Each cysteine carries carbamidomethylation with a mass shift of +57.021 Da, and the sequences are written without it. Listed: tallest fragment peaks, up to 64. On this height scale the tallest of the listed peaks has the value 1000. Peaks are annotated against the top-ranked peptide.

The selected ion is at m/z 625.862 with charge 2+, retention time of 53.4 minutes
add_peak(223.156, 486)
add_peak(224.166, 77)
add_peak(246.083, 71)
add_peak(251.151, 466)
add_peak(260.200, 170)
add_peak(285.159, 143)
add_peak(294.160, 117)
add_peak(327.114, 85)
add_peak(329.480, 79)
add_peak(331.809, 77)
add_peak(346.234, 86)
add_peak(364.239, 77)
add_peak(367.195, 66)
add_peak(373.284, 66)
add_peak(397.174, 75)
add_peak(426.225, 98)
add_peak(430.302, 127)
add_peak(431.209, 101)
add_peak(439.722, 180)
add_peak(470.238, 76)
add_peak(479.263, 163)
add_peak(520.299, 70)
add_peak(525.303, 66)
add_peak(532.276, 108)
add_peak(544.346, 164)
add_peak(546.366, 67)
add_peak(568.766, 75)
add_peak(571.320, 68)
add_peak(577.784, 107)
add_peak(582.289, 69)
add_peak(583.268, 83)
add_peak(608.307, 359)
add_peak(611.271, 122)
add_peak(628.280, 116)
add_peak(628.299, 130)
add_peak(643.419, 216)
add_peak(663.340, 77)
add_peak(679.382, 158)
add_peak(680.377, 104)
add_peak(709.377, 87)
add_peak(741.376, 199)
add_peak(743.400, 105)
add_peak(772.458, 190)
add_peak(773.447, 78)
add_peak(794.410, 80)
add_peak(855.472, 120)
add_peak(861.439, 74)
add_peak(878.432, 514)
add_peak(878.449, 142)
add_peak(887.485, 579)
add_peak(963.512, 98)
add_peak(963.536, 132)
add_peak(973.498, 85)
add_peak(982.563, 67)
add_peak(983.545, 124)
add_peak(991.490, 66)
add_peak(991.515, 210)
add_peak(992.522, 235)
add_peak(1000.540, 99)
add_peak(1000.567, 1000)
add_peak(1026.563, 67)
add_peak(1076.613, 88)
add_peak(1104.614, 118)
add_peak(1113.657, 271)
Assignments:
260.200 → y2 +IK
373.284 → y3 +L
430.302 → y4 +G
544.346 → y5 +N
643.419 → y6 +V
772.458 → y7 +E
887.485 → y8 +D
1000.567 → y9 +I
1113.657 → y10 +I
251.151 → b2 +HI
364.239 → b3 +I
479.263 → b4 +D
608.307 → b5 +E
878.432 → b8 +VNG
439.722 → b8++
991.515 → b9 +L
1104.614 → b10 +I
982.563 → y9-H2O
983.545 → y9-NH3
431.209 → b8-NH3++
973.498 → b9-H2O
223.156 → a2
963.536 → a9
1076.613 → a10
285.159 → internal NGL
992.522 → b9 isotope
Top candidate: HIIDEVNGLIK
ID confidence: 99%
Mods: none
Formula: C56H95N15O17
Monoisotopic mass: 1249.7030 Da
Intensity explained: 64%
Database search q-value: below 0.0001

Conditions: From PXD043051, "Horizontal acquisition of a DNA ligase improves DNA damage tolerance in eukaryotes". The sample originates from Adineta vaga. Digestion enzyme: trypsin. MS used: timsTOF Pro.